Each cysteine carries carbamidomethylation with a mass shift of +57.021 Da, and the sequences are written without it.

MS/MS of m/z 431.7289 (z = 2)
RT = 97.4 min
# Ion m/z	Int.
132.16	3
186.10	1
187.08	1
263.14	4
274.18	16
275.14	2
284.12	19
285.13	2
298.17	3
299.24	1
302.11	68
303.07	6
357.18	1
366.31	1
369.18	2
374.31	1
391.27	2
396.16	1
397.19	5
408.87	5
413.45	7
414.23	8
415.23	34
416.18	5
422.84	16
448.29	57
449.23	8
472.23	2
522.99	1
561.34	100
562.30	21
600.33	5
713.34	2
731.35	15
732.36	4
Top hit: DWLGKML - 99%
PTMs: none | Monoisotopic mass: 861.4419 Da | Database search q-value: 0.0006 | Protein's organism: Homo sapiens | Neutral mass: 861.443 Da | Residues whose order the peaks leave open: D1-W2
Matched peaks: y5 (561.34), b2 (302.11), y4 (448.29), b3 (415.23), y5 isotope (562.30), b2-H2O (284.12), p-H2O^2+ (422.84), a2 (274.18), b6 (731.35), y4 isotope (449.23), b3 isotope (416.18), b5 (600.33), b3-H2O (397.19), b6 isotope (732.36), y2 (263.14), y1 (132.16), y3 (391.27), b4 (472.23), b6-H2O (713.34)

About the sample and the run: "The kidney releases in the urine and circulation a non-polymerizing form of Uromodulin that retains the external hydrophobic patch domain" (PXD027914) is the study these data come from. Origin (species): Homo sapiens. Conditions of this sample: method: Orbitrap Fusion Lumos, chymotrypsin digest, CID. Digested with chymotrypsin. Acquired with CID fragmentation. Low-resolution MS/MS; allow 0.5 m/z on fragment masses.